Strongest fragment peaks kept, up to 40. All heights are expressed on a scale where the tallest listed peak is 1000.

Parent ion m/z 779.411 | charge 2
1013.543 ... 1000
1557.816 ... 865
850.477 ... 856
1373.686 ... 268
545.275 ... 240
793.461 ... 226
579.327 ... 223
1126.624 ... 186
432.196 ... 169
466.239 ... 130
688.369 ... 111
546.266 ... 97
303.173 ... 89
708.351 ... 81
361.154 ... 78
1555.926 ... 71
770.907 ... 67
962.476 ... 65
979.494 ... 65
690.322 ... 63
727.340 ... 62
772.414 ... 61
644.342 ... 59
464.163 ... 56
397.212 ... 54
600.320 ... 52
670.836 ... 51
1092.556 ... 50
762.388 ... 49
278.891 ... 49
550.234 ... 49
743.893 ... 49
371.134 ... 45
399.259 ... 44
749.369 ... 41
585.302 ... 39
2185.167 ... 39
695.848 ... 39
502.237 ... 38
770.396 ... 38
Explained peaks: y2 +QR 303.17, y3 +Y 466.24, y4 +I 579.33, y5 +K(+86.04) 793.46, y6 +G 850.48, y7 +Y 1013.54, y8 +L 1126.62, y10 +SC(+57.02) 1373.69, y11(2+) +L 743.89, b4 432.20, b5 +L 545.28, b6 +Y 708.35, b8 +GK(+86.04) 979.49, b9 +I 1092.56, b6-H2O 690.32, b8-NH3 962.48, precursor-H2O(2+) 770.40, precursor-NH3(2+) 770.91, precursor 1557.82, internal LSC(+57.02) 361.15
Sequences that fit:
  ALSC(+57.02)LYGK(+86.04)IYQR: 90%
PTMs: carbamidomethylation on C4 and hydroxyisobutyrylation on K8
Theoretical neutral mass: 1556.8021 Da
Cleavages seen: 9 of 11
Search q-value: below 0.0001
Protein match: Kynurenine--oxoglutarate transaminase 3 (Kyat3, Q71RI9)
Protein positions: 110-121
Observed mass: 1556.807 Da
Stretches of unproven order: S3-C4, Q11-R12

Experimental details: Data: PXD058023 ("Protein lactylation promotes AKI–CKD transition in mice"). The analysed material came from Mus musculus. Experimental condition: material: kidney. Digestion enzyme: trypsin. What were the spectra measured on? timsTOF Pro. These are deconvoluted peaks, so an ion of higher charge, the precursor included, can appear at its 1+ m/z.